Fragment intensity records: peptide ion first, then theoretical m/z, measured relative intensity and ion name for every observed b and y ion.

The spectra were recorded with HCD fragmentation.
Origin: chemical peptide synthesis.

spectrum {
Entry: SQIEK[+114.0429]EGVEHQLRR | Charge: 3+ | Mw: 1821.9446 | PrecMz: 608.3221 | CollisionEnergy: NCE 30
#m/z  Abund (%)  label
175.119  4  y1
216.098  44  b2
329.182  6  b3
355.214  4  y5^2
419.736  2  y6^2
493.251  2  b8^2
497.781  13  y8^2
562.302  17  y9^2
683.371  23  y10^2
709.422  1  y5
747.892  76  y11^2
804.434  100  y12^2
}

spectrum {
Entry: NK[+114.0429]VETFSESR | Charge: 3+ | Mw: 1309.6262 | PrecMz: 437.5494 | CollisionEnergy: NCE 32
#m/z  Abund (%)  label
175.119  8  y1
239.616  2  y4^2
262.151  38  y2
313.151  1  y5^2
357.188  18  b2
391.194  22  y3
456.257  10  b3
478.226  100  y4
585.299  6  b4
625.294  26  y5
686.347  10  b5
726.342  17  y6
833.415  1  b6
855.384  7  y7
954.453  1  y8
}

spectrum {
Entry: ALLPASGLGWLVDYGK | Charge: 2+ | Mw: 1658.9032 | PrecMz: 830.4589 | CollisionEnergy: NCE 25
#m/z  Abund (%)  label
185.128  13  b2
204.134  2  y2
298.213  7  b3
367.198  3  y3
482.225  4  y4
553.334  2  b6
581.293  2  y5
610.356  1  b7
681.856  100  y13^2
694.377  3  y6
723.440  2  b8
738.398  21  y14^2
880.456  2  y7
937.478  7  y8
1050.562  2  y9
1107.583  5  y10
1194.615  6  y11
1265.652  2  y12
1362.705  28  y13
}

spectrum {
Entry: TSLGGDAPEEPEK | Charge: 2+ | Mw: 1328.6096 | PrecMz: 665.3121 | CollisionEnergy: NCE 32
#m/z  Abund (%)  label
147.113  6  y1
189.087  34  b2
276.155  4  y2
302.171  2  b3
359.193  4  b4
364.677  3  y6^2
373.208  61  y3
502.251  12  y4
531.241  3  b6
571.272  5  y11^2
602.278  2  b7
631.293  3  y5
728.346  66  y6
799.383  37  y7
914.410  10  y8
971.432  30  y9
1028.453  100  y10
1141.537  18  y11
1228.569  2  y12
}

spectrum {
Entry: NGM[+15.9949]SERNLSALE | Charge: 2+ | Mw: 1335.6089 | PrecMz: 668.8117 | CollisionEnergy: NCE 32
#m/z  Abund (%)  label
148.060  44  y1
172.072  7  b2
261.145  74  y2
319.107  12  b3
332.182  3  y3
403.167  11  b7^2
459.709  17  b8^2
503.225  18  b9^2
538.743  9  b10^2
691.283  8  b6
802.442  5  y7
805.326  20  b7
918.410  18  b8
931.484  6  y8
1005.442  24  b9
1018.516  22  y9
1076.479  100  b10
1189.563  7  b11
}

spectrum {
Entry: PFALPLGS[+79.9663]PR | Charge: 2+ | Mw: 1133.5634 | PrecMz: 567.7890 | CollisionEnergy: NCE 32
#m/z  Abund (%)  label
175.119  5  y1
245.128  37  b2
272.172  33  y2
316.166  100  b3
353.668  4  y6^2
410.210  1  y7^2
429.250  13  b4
496.192  2  y4
526.302  2  b5
706.328  47  y6
819.412  6  y7
890.450  13  y8
1037.518  6  y9
}

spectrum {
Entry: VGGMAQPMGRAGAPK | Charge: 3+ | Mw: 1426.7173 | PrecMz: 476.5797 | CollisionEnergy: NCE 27
#m/z  Abund (%)  label
157.097  9  b2
214.119  7  b3
244.166  8  y2
345.159  1  b4
442.742  22  y9^2
506.771  4  y10^2
542.290  19  y11^2
607.810  6  y12^2
636.321  35  y13^2
641.313  1  b14^2
664.832  100  y14^2
787.424  2  y8
884.477  37  y9
1012.536  3  y10
}

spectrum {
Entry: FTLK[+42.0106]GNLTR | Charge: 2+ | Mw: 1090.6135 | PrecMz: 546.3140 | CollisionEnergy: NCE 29
#m/z  Abund (%)  label
175.119  6  y1
249.123  28  b2
276.167  7  y2
362.207  1  b3
365.714  14  y6^2
389.251  5  y3
422.256  46  y7^2
472.780  14  y8^2
503.294  7  y4
532.313  5  b4
560.315  100  y5
730.421  75  y6
843.505  69  y7
944.552  12  y8
}